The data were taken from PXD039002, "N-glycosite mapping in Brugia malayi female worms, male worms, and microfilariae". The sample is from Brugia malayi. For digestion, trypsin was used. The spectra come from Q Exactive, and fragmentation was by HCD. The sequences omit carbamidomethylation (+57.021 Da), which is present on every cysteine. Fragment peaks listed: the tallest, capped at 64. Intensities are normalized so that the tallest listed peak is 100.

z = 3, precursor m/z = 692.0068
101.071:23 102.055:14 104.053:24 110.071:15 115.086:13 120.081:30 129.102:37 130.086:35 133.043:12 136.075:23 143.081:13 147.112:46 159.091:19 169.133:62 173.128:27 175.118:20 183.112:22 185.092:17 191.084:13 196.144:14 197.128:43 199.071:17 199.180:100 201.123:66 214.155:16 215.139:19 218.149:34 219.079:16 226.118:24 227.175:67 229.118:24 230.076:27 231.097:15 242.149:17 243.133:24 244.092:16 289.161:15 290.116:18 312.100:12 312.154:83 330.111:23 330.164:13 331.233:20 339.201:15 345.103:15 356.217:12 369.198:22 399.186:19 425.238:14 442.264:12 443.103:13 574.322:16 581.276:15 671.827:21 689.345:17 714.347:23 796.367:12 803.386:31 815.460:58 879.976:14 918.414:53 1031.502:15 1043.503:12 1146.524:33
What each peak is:
y_1+ +K 147.11
y_2+ +A 218.15
y_3+ +L 331.23
y_5+ +DQ 574.32
y_6+ +D 689.35
y_7+ +N 803.39
y_8+ +D 918.41
y_9+ +L 1031.50
y_10+ +D 1146.52
y_12++ +PV 671.83
b_2+ +IL 227.18
b_3+ +E 356.22
b_10+ 1043.50
y_1-H2O+ 129.10
y_1-NH3+ 130.09
y_2-NH3+ 201.12
y_4-NH3+ 442.26
b_4-H2O+ 425.24
b_7-H2O+ 714.35
a_2+ 199.18
internal SMA 290.12
internal PVD 312.15
internal LES 330.16
internal DND 345.10
internal SPVD 399.19
Q immonium 101.07
E immonium 102.06
M immonium 104.05
Proposed peptide: ILESMASPVDLDNDDQLAK
Certainty: confident, 99%
Mods: none
Intensity explained: 53%
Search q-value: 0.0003
From protein: T-complex protein 1 subunit delta (Bma-cct-4, A0A1I9G4C8)
Taxon: Brugia malayi
Observed mass: 2072.999 Da
Order not fixed by the main ion series: S4-S7, P8-V9, D15-Q16